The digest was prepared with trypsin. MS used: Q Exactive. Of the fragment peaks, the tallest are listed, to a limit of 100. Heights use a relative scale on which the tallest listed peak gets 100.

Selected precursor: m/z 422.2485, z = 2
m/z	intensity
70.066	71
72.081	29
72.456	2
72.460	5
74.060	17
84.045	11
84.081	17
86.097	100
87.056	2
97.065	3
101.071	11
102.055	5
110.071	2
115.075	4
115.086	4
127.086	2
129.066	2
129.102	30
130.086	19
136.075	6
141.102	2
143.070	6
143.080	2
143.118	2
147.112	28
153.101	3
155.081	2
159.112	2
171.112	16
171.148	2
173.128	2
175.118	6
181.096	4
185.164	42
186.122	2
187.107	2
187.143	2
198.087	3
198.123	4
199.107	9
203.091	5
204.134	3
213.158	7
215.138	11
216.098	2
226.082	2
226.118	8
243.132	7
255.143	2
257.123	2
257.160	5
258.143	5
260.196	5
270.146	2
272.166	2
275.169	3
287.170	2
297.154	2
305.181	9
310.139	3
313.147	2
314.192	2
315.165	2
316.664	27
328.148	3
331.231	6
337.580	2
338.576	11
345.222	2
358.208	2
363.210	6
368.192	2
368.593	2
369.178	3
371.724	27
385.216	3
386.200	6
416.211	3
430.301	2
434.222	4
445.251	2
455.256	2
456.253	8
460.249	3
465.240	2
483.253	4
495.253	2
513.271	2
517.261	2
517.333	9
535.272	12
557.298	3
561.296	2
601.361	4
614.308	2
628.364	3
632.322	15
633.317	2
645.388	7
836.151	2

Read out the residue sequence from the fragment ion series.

The precursor appears at m/z 422.2485 with charge 2+; its neutral mass is 842.482 Da.

y ions read from the C-terminal end; the starting point is water plus a proton (19.018):
y1 147.112: +128.094 = K
y2 260.196: +113.084 = L/I
y3 331.231: +71.035 = A
y4 430.301: +99.070 = V
y5 517.333: +87.032 = S
y6 645.388: +128.055 = Q
Mass difference, last y ion to MH+: 198.10 = a gap that fits P + T (order open)

Partial sequence: {198.10}QSVALK. Each L may be isoleucine.

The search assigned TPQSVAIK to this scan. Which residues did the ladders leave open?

198.10: TP, 198.100 by calculation
The whole peptide comes to 842.486 Da, against 842.482 measured.

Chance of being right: 99%
Assigned peaks: 70.066 -> immonium P | 72.081 -> immonium V | 74.060 -> a1 | 84.045 -> immonium Q-17 | 84.081 -> immonium K-17 | 86.097 -> immonium L/I | 101.071 -> immonium Q | 129.102 -> y1-18 | 130.086 -> y1-17 | 147.112 -> y1 | 159.112 -> internal SV-28 | 171.112 -> a2 | 181.096 -> b2-18 | 187.107 -> internal SV | 198.087 -> internal QS-18 | 198.123 -> internal PQ-28 | 199.107 -> b2 | 216.098 -> internal QS | 226.118 -> internal PQ | 258.143 -> internal SVA | 260.196 -> y2 | 297.154 -> internal QSV-18 | 310.139 -> b3-17 | 313.147 -> internal PQS | 314.192 -> y6-18^2+ | 315.165 -> internal QSV | 331.231 -> y3 | 363.210 -> y7-17^2+ | 371.724 -> y7^2+ | 386.200 -> internal QSVA | 430.301 -> y4 | 483.253 -> internal PQSVA | 495.253 -> b5-18 | 517.333 -> y5 | 628.364 -> y6-17 | 645.388 -> y6
Another precursor seems to contribute: LVPTETGK [z=2] - 204.134 -> y2 | 213.158 -> b2 | 305.181 -> y3 | 434.222 -> y4 | 535.272 -> y5 | 632.322 -> y6